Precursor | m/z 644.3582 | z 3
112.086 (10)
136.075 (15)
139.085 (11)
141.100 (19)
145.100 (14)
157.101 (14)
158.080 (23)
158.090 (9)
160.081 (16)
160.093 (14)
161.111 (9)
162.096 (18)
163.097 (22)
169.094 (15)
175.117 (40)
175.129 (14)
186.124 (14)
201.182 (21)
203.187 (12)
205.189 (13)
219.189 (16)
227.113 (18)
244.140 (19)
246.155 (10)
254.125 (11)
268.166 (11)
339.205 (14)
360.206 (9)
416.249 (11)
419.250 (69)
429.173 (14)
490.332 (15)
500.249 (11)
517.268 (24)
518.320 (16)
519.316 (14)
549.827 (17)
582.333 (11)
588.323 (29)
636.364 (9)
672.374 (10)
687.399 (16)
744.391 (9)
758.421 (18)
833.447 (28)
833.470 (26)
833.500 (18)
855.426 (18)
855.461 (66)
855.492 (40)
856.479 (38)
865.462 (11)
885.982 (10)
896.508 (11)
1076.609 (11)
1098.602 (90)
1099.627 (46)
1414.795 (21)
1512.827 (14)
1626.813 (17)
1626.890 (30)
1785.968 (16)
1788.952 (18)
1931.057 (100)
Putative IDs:
1) [iTRAQ8plex]-NVLSDSRPAVAPSSAR, very high
Formula: C74[13C]7H139N26[15N]O27; Calculated mass: 1930.0539 Da; Explained intensity: 42%; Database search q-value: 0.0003
Peak assignments:
175.117	y1
246.155	y2
517.268	y5
758.421	y8
855.461	y9
1098.602	y11
1512.827	y15
419.250	b1
518.320	b2
833.470	b5
1076.609	b7
672.374	b10++
1414.795	b11
158.090	y1-NH3
500.249	y5-NH3
490.332	a2
1931.057	p
268.166	internal PAV
112.086	imm. R-NH3

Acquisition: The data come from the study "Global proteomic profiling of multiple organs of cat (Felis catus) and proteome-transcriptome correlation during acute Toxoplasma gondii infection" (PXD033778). The sample is from Felis catus. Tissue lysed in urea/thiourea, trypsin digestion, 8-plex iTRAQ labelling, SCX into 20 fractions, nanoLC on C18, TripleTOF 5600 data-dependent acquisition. Conditions of this sample: time: 7 days post-infection. Proteins were proteolysed with trypsin. Spectra were acquired on TripleTOF 5600.